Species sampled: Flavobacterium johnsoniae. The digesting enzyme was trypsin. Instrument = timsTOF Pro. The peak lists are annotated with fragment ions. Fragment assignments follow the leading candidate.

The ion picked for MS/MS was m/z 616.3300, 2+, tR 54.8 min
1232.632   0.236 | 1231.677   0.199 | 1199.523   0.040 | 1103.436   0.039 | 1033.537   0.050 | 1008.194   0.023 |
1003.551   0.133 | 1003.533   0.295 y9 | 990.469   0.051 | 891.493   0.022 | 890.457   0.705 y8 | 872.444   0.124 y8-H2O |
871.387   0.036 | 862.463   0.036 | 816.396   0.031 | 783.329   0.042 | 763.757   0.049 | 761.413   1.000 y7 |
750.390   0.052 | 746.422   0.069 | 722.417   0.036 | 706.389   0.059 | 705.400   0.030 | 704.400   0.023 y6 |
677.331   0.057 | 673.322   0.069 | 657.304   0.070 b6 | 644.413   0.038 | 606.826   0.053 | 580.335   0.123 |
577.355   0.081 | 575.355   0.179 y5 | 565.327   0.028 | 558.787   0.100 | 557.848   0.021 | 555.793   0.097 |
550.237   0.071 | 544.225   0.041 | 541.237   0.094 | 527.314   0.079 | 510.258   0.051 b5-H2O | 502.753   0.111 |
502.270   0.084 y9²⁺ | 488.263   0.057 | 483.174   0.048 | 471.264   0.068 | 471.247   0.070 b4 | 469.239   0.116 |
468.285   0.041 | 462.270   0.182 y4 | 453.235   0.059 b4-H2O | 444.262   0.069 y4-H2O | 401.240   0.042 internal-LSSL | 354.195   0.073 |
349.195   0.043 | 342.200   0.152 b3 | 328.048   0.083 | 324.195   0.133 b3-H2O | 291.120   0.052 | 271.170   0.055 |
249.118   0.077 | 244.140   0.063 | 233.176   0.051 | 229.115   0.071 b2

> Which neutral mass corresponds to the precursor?
It is 1230.645 Da, since (m/z − 1.00728) × 2 gives that value.

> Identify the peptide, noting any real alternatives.
EVIEGELSSLR
Confidence: 99%